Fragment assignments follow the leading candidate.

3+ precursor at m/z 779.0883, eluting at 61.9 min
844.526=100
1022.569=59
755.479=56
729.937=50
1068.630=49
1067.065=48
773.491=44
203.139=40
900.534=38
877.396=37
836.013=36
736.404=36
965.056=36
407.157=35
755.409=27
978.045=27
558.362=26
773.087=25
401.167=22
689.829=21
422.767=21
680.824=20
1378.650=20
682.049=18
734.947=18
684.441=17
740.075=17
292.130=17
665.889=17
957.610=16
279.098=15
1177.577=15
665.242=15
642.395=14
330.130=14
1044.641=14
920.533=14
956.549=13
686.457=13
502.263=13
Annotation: 203.14: y2; 279.10: int(YD); 292.13: b3; 407.16: b4; 422.77: y9++; 558.36: y6; 665.24: b6; 665.89: y14++; 680.82: b13-H2O++; 682.05: y20+++; 686.46: y7; 689.83: b13++; 729.94: y15++; 736.40: y21+++; 755.41: y22+++; 755.48: y8-H2O; 773.09: precursor-H2O+++; 773.49: y8; 836.01: y17++; 844.53: y9; 877.40: b8; 900.53: y18++; 956.55: y19-NH3++; 957.61: y10; 965.06: y19++; 1022.57: y20++; 1044.64: y11; 1067.07: b21++; 1177.58: b11; 1378.65: b13
Proposed sequence: AGYDEELVKTANSIASKGKGILA (very high)
PTMs: none | Formula: C102H171N27O35 | Monoisotopic mass: 2334.2431 Da | Precursor mass error: -0.0 ppm | Matched intensity: 82% | Bonds covered: 16 of 22 | Protein: Fructose-bisphosphate aldolase (LOC112274252, A0A2K1IRE6) | Protein positions: 44-66 | Species: Physcomitrium patens | Measured neutral mass: 2334.243 Da | Order taken from the database: L7-V8, T10-A11, G18-I21, L22-A23

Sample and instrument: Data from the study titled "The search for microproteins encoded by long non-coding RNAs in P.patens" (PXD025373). Sample organism: Physcomitrium patens. Endogenous peptide extraction as described previously; LC-MS/MS on a Q Exactive HF. Sample conditions: material: gametophore; extract: endogenous peptides. No protease digestion was performed before the peptides were measured. Note that the data were acquired on Q Exactive HF with HCD fragmentation.